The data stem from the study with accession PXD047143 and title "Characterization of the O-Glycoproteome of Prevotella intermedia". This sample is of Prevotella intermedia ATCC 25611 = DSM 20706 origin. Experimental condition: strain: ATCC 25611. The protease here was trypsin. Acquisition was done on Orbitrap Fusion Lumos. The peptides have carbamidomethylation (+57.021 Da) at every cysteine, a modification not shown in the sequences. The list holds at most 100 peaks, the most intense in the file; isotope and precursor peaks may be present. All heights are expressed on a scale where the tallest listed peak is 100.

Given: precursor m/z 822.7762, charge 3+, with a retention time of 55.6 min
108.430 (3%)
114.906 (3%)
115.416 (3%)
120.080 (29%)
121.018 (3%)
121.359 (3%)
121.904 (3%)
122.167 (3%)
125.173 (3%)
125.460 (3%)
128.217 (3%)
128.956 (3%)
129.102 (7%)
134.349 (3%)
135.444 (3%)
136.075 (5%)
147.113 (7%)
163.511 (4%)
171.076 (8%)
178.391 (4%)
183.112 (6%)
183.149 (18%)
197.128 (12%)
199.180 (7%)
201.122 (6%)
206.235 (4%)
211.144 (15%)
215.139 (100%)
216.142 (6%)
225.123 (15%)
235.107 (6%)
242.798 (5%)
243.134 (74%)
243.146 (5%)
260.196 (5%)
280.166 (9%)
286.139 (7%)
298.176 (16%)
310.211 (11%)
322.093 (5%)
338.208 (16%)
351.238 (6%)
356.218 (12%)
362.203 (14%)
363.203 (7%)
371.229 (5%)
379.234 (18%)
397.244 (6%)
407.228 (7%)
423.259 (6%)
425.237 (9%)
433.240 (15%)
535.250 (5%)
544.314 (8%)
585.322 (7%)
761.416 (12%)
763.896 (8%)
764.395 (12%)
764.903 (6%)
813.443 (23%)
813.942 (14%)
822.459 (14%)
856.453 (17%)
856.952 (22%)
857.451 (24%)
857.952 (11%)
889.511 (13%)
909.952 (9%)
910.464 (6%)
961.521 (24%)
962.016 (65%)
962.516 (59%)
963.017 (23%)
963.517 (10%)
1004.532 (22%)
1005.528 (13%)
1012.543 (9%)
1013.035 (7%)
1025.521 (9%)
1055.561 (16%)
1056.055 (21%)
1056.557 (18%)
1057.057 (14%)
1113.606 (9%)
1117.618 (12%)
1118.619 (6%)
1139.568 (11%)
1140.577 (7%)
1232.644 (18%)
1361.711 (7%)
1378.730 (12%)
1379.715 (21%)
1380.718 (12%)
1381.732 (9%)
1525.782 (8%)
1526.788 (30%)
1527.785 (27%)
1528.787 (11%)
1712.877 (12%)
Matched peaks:
* 147.113 = y1
* 362.203 = y3
* 433.240 = y4
* 761.416 = y7
* 889.511 = y8
* 1004.532 = y9
* 1117.618 = y10
* 1232.644 = y11
* 1379.715 = y12
* 1526.788 = y13
* 763.896 = y13++
* 1712.877 = y15
* 856.952 = y15++
* 962.016 = y17++
* 1012.543 = y18++
* 243.134 = b2
* 356.218 = b3
* 129.102 = y1-H2O
* 1361.711 = y12-H2O
* 225.123 = b2-H2O
* 338.208 = b3-H2O
* 425.237 = b4-H2O
* 215.139 = a2
* 183.112 = int. IS-H2O
* 183.149 = int. PI-CO
* 201.122 = int. IS
* 211.144 = int. PI
* 280.166 = int. PIS-H2O
* 286.139 = int. STP
* 298.176 = int. PIS
* 397.244 = int. PISV
* 544.314 = int. PISVF
* 120.080 = immonium F
* 216.142 = a2 13C
* 363.203 = y3 13C
* 764.395 = y13++ 13C
* 764.903 = y13++ 13C2
* 857.451 = y15++ 13C
* 857.952 = y15++ 13C2
* 962.516 = y17++ 13C
* 963.017 = y17++ 13C2
* 963.517 = y17++ 13C3
* 1005.528 = y9 13C
* 1118.619 = y10 13C
* 1380.718 = y12 13C
* 1381.732 = y12 13C2
* 1527.785 = y13 13C
* 1528.787 = y13 13C2
Likeliest peptide: ELISTPISVFFN[Deamidated]IDKTNIASQK, very strong, 99%
Monoisotopic mass: 2465.3054 Da; Error: +0.6 ppm; Intensity explained: 68%; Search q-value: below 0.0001